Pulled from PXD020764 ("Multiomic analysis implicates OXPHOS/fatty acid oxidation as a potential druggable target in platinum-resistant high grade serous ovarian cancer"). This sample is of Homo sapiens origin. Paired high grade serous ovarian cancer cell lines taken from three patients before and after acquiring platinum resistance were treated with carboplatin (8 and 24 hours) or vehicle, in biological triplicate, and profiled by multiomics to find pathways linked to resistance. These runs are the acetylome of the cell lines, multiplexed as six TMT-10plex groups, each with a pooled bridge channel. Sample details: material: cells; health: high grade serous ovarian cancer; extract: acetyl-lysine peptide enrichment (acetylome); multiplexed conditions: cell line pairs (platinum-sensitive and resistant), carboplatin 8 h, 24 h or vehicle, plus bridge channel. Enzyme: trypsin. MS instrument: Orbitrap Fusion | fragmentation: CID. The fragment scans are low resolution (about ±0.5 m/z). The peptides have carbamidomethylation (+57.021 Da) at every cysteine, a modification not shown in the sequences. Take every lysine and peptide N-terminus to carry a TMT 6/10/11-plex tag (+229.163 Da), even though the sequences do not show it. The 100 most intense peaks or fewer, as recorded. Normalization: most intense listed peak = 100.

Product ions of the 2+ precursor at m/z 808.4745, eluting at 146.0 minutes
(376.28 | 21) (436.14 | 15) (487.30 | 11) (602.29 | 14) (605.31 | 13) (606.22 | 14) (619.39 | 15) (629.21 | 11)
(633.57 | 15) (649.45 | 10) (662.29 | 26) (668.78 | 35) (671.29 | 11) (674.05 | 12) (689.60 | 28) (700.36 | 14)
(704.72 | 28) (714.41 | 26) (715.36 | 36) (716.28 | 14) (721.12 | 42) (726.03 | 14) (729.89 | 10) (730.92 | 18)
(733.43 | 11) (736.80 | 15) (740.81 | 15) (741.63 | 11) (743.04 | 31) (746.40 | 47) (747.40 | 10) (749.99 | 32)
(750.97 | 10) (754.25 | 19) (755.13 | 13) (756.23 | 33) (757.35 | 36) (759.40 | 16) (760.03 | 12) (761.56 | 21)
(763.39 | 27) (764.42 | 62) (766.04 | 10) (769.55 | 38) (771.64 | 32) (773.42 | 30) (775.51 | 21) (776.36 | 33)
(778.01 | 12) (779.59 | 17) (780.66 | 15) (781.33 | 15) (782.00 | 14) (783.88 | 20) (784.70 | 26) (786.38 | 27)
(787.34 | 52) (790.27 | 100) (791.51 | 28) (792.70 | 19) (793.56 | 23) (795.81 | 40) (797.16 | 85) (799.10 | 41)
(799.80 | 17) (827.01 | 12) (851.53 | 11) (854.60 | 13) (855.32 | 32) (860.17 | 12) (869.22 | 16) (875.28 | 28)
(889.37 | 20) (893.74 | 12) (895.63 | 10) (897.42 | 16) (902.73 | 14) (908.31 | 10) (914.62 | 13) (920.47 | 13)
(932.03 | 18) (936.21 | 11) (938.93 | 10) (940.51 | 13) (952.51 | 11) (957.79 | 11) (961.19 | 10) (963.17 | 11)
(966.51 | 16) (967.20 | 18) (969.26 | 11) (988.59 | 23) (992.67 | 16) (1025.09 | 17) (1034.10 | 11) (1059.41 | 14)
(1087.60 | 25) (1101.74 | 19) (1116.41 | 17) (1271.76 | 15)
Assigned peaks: y7 (854.60) | y9 (1101.74) | y11 (1271.76) | b4 (602.29) | b7 (988.59) | b8 (1087.60) | a3 (487.30) | parent-H2O++ (799.10)
Proposed sequence: DGLSCLIVLLQR
Posterior probability: 0.90
Theoretical neutral mass: 1614.9330 Da
Error: +0.9 ppm
Explained intensity: 8%
Protein match: HEAT repeat-containing protein 1 (HEATR1, Q9H583)
Protein positions: 299-310
Taxon: Homo sapiens